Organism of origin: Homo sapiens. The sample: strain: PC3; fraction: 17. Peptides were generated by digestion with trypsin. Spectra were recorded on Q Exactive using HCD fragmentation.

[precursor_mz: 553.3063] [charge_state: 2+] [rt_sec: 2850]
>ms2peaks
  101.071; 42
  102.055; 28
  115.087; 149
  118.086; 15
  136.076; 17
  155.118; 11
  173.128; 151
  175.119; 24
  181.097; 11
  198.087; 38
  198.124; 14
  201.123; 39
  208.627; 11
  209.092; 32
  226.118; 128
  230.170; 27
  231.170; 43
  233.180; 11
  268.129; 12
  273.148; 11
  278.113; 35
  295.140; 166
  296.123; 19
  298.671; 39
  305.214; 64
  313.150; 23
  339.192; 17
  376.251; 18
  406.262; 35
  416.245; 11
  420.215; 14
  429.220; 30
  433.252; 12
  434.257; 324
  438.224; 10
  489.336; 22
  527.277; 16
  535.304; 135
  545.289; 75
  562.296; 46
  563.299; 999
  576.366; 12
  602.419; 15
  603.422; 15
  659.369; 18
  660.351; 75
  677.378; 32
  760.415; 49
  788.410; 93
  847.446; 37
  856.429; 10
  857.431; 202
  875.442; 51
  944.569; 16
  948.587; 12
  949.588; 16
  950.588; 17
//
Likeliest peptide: (+304.21)-EEPQSIV
Match confidence: firm
Other contenders: none
Mods: a TMTpro tag on the N-terminus
Precursor error: -0.6 ppm
Bonds covered: 6 of 6
Order not fixed by the main ion series: none
Peak identities: 101.07 -> Q immonium, 102.06 -> E immonium, 118.09 -> y1, 173.13 -> internal SI-CO, 198.12 -> internal PQ-CO, 201.12 -> internal SI, 226.12 -> internal PQ, 231.17 -> y2, 295.14 -> internal PQS-H2O, 305.21 -> tag ion, 313.15 -> internal PQS, 406.26 -> a1, 434.26 -> b1, 535.30 -> a2, 545.29 -> b2-H2O, 563.30 -> b2, 660.35 -> b3, 760.42 -> a4, 788.41 -> b4, 847.45 -> a5, 857.43 -> b5-H2O, 875.44 -> b5